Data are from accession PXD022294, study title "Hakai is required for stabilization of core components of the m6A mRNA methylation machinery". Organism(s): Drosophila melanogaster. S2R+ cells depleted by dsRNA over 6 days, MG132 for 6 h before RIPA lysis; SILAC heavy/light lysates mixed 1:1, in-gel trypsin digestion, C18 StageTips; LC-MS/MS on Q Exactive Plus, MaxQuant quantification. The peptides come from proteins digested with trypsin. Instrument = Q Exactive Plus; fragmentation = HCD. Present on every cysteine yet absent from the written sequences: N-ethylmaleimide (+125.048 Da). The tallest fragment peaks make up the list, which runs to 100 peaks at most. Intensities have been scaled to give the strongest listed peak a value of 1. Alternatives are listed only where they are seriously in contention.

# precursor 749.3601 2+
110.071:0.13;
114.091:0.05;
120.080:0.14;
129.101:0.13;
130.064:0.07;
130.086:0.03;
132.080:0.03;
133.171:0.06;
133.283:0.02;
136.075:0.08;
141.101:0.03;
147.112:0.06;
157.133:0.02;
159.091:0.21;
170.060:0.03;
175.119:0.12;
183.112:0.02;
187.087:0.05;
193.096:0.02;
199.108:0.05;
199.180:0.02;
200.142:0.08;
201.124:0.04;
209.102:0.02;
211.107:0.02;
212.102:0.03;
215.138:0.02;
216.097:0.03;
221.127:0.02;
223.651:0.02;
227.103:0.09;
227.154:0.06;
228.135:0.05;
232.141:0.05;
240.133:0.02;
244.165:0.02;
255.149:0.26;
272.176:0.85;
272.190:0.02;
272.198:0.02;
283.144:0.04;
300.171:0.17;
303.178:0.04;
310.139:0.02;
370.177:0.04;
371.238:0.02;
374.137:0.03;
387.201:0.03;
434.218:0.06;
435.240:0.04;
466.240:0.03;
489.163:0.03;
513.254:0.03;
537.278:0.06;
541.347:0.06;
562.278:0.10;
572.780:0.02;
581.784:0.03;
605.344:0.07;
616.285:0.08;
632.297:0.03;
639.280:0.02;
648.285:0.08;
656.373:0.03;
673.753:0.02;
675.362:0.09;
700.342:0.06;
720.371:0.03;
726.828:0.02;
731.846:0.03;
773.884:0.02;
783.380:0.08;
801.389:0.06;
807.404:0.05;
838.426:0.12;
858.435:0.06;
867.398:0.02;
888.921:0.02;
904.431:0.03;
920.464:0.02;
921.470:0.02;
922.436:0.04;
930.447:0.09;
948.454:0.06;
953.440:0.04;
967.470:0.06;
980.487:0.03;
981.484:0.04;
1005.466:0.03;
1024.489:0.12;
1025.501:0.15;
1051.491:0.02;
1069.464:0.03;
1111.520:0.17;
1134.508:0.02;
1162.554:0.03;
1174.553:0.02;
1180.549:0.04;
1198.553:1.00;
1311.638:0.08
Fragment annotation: 175.119 [y_1], 232.141 [y_2], 303.178 [y_3], 434.218 [y_4], 562.278 [y_5], 675.362 [y_6], 838.426 [y_7], 967.470 [y_8], 1024.489 [y_9], 1111.520 [y_10], 1198.553 [y_11], 1311.638 [y_12], 300.171 [b_2], 387.201 [b_3], 1180.549 [y_11-18], 272.176 [a_2], 183.112 [IS-18 internal], 201.124 [IS internal], 136.075 [immonium Y], 159.091 [immonium W], 1025.501 [y_9 isotope]
Best match: WISSGEYIQMAGR
Match probability: 99%
PTMs: none
Bonds covered: 12 of 12
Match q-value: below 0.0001
Species: Drosophila melanogaster
Neutral mass: 1496.706 Da
Order not fixed by the main ion series: none
Probable second peptide in the scan: NTIHAYTFPEM(+15.99)DSDGILM(+15.99)R (3+, m/z 748.34): 216.097 [b_2], 435.240 [y_3], 466.240 [b_4], 537.278 [b_5], 605.344 [y_5], 700.342 [b_6], 720.371 [y_6], 801.389 [b_7], 807.404 [y_7], 922.436 [y_8], 948.454 [b_8], 1069.464 [y_9], 1174.553 [b_10]